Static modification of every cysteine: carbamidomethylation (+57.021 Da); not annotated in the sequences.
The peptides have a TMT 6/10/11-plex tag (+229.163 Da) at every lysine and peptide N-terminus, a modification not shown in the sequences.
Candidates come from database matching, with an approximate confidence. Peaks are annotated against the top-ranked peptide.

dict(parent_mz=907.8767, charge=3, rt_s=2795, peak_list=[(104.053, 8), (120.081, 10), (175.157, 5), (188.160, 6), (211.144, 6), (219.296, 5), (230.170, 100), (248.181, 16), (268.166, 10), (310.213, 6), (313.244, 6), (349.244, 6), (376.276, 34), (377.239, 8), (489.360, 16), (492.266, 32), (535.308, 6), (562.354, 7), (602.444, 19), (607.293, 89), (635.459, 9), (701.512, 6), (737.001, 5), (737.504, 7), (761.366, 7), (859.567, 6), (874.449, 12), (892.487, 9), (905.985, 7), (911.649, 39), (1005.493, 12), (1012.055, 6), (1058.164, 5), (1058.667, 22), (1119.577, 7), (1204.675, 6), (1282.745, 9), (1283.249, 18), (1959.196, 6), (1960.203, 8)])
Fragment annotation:
| m/z | ion |
|---|---|
| 376.276 | y1 +K |
| 489.360 | y2 +L |
| 602.444 | y3 +L |
| 701.512 | y4 +V |
| 911.649 | y6 +PL |
| 737.001 | y9++ +GFK |
| 1058.164 | y15++ |
| 377.239 | b1 +F |
| 492.266 | b2 +D |
| 607.293 | b3 +D |
| 761.366 | b5 +PG |
| 874.449 | b6 +L |
| 1005.493 | b7 +M |
| 905.985 | b12++ |
| 349.244 | a1 |
| 211.144 | int(PL) |
| 268.166 | int(PGL) |
| 310.213 | int(PLV) |
| 562.354 | int(GFK) |
| 104.053 | immonium M |
| 120.081 | immonium F |
| 230.170 | whole tag |
| 737.504 | y9++ iso1 |
Peptide call: FDDPGLMLMGFKPLVLLK (confidence 99%)
Molecular formula: C121[13C]12H216N23[15N]3O29S2
Monoisotopic mass: 2720.5982 Da
Share of listed intensity explained: 75%
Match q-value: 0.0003
From protein: X-ray repair cross-complementing protein 6 (XRCC6, P12956)
Protein positions: 340-357
Residues the ladder does not order: P4-G5, L8-M9, G10-K12, P13-L14

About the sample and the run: Source species: Homo sapiens. Digestion was done with trypsin. The method of fragmentation was HCD.